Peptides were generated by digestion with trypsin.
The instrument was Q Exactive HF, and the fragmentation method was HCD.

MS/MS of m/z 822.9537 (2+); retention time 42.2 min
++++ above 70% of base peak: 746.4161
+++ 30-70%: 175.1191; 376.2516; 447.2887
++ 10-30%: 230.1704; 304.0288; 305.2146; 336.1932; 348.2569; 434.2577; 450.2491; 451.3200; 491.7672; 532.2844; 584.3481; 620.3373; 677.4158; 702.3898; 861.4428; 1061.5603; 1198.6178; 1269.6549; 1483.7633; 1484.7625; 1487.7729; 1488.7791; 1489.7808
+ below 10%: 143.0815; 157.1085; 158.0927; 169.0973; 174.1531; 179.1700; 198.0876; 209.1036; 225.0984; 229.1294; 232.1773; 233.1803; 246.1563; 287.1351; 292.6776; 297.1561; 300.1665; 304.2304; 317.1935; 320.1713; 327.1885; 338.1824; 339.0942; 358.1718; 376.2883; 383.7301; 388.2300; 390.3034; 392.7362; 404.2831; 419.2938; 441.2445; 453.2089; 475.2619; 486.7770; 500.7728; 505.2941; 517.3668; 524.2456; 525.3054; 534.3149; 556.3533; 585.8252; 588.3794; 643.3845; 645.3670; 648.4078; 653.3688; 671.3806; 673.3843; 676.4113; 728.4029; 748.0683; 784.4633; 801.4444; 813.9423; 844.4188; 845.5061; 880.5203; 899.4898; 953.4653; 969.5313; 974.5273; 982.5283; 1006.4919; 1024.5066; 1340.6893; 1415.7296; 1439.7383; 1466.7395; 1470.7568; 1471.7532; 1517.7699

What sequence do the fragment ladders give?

The 2+ precursor at m/z 822.9537 corresponds to a neutral mass of 1643.893 Da.

Starting from water plus a proton (19.018), the y series reads from the C-terminus:
y1 175.1191: +156.1013 = R
y2 246.1563: +71.0372 = A
y3 317.1935: +71.0372 = A
y4 388.2300: +71.0365 = A
y5 475.2619: +87.0319 = S
y6 532.2844: +57.0225 = G
y7 645.3670: +113.0826 = L/I
y8 746.4161: +101.0491 = T
y9 861.4428: +115.0267 = D
y10 974.5273: +113.0845 = L/I
y11 1061.5603: +87.0330 = S
y12 1198.6178: +137.0575 = H
y13 1269.6549: +71.0371 = A
Gap from the last y ion to MH+: 375.25 = A with the terminal +304.21

With a proton (1.007) as the starting point, the b ladder from the N-terminus reads:
b1 376.2516: +375.2443 = A with the terminal +304.21
b2 447.2887: +71.0371 = A
b3 584.3481: +137.0594 = H
b4 671.3806: +87.0325 = S
b5 784.4633: +113.0827 = L/I
b6 899.4898: +115.0265 = D

So the match is (+304.21)-AAHSIDTLGSAAAR, and its mass works out to 1643.892 Da. These steps cannot tell L from I.

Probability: 99%
Annotated peaks: internal AA (143.08), y1-H2O (157.11), y1-NH3 (158.09), y1 (175.12), internal AH (209.10), internal HS (225.10), y2-NH3 (229.13), y2 (246.16), internal GSAA (287.14), y3-NH3 (300.17), tag ion (305.21), y3 (317.19), internal HSI-H2O (320.17), internal HSI (338.18), a1 (348.26), b1 (376.25), y4 (388.23), a2 (419.29), b2 (447.29), internal HSID (453.21), y5 (475.26), b7-H2O(2+) (491.77), b7(2+) (500.77), y6 (532.28), a3 (556.35), b3 (584.35), b9(2+) (585.83), b10-H2O(2+) (620.34), a4 (643.38), y7 (645.37), b4-H2O (653.37), b4 (671.38), y8-H2O (728.40), y8 (746.42), b5 (784.46), parent-H2O(2+) (813.94), y9-NH3 (844.42), y9 (861.44), b6 (899.49), y10 (974.53), b7-H2O (982.53), y11 (1061.56), y12 (1198.62), y13 (1269.65)